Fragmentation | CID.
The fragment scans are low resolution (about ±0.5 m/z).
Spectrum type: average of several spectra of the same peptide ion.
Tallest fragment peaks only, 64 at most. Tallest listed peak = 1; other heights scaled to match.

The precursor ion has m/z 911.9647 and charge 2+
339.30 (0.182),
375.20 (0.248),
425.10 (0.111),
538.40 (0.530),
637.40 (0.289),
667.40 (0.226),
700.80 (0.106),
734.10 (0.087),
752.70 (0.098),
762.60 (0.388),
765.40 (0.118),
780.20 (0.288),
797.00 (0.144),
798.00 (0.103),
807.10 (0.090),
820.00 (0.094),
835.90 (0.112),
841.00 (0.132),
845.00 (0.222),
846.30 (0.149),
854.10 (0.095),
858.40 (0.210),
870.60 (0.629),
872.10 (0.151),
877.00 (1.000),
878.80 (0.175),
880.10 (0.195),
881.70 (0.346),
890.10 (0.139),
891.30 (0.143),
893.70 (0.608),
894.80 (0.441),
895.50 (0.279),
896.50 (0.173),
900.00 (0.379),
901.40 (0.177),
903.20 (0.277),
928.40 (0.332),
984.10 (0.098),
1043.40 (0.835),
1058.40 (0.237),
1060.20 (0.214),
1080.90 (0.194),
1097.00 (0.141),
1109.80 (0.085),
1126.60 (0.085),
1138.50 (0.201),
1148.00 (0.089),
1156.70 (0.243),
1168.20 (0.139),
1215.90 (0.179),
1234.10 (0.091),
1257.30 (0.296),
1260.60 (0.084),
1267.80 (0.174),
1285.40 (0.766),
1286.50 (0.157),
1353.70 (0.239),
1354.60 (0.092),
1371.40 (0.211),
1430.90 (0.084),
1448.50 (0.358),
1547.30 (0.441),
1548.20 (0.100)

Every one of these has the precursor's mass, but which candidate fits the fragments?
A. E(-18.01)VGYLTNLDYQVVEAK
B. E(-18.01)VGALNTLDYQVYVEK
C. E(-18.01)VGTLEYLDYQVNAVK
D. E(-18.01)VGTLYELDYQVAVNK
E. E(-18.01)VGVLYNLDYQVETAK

Selected: B, E(-18.01)VGALNTLDYQVYVEK.

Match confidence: 99%
Labelled peaks: 339.30 b4 | 375.20 y3 | 538.40 y4 | 637.40 y5 | 667.40 b7 | 765.40 y6 | 780.20 b8 | 807.10 y14^2 | 895.50 b9 | 896.50 b9+i | 903.20 precursor-H2O^2 | 928.40 y7 | 1043.40 y8 | 1058.40 b10 | 1138.50 y9-H2O | 1156.70 y9 | 1285.40 b12 | 1286.50 b12+i | 1371.40 y11 | 1448.50 b13